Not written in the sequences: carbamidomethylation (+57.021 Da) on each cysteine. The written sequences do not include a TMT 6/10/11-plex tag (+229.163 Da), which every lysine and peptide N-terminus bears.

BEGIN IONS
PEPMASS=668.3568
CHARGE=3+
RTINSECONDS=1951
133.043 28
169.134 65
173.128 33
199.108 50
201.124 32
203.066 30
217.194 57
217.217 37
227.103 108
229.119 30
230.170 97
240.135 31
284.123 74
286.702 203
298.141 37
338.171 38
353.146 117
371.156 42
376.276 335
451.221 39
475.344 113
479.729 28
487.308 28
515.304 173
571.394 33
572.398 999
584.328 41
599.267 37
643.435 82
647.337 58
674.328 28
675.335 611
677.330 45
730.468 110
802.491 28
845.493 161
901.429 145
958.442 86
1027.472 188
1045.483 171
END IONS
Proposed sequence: EGVCPEGSIDSAPVK (confidence 0.99)
Mods: only the fixed ones
Theoretical neutral mass: 2002.0447 Da
Cleavages seen: 10 of 14
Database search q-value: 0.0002
Neutral mass: 2002.049 Da
Order not shown by the fragments: E1-V3, P5-E6, G7-S8
Peak annotations: 376.276 y1+ +K, 475.344 y2+ +V, 572.398 y3+ +P, 286.702 y3++, 643.435 y4+ +A, 730.468 y5+ +S, 845.493 y6+ +D, 515.304 b3+ +EGV, 675.335 b4+ +C, 901.429 b6+ +PE, 1045.483 b8+ +GS, 1027.472 b8-H2O+, 487.308 a3+, 647.337 a4+, 173.128 int SI-CO, 199.108 int PE-CO, 201.124 int SI, 203.066 int DS, 227.103 int PE, 229.119 int ID, 284.123 int PEG, 371.156 int PEGS, 599.267 int PEGSID, 133.043 imm(C(cam)), 230.170 tag ion

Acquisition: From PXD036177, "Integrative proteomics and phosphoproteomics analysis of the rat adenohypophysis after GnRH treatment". Source species: Rattus norvegicus. The sample: material: adenohypophysis; multiplexed conditions: negative control and GnRH (gonadorelin) treated. Digested with trypsin. Which instrument and fragmentation? Q Exactive HF and HCD.